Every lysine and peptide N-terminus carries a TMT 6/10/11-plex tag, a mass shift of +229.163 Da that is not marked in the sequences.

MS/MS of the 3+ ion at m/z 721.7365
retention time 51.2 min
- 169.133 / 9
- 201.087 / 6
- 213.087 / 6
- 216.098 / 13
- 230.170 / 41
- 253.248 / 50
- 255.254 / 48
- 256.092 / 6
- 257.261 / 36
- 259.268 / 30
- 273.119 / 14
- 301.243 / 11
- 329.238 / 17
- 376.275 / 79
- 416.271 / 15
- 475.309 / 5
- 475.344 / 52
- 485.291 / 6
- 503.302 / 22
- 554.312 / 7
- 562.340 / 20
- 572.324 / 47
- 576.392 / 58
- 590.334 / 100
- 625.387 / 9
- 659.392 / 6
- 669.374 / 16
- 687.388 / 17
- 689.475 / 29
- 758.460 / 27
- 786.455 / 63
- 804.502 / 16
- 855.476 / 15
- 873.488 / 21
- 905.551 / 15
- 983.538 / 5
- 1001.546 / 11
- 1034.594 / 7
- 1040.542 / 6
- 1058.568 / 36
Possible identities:
1) VSSSPVSQGAETDLTVK	0.99
Modified residues: only the fixed ones; Precursor error: +1.9 ppm; Matched intensity: 79%; Bond coverage: 16 of 16; Species: Pisum sativum
Fragment assignments:
- y1, 376.275
- y2, 475.344
- y3, 576.392
- y4, 689.475
- y5, 804.502
- y6, 905.551
- y7, 1034.594
- b1, 329.238
- b2, 416.271
- b3, 503.302
- b4, 590.334
- b5, 687.388
- b6, 786.455
- b7, 873.488
- b8, 1001.546
- b9, 1058.568
- b3-H2O, 485.291
- b4-H2O, 572.324
- b5-H2O, 669.374
- b7-H2O, 855.476
- b8-H2O, 983.538
- a1, 301.243
- a3, 475.309
- a4, 562.340
- a5, 659.392
- a6, 758.460
- internal AE, 201.087
- internal SQ, 216.098
- internal SQG, 273.119
- whole tag, 230.170

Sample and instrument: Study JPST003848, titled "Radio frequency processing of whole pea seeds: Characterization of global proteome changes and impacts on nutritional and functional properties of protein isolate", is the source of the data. Sample from Lathyrus oleraceus subsp. oleraceus. Sample details: material: seed protein isolate. Digestion: trypsin. Acquisition instrument: Q Exactive.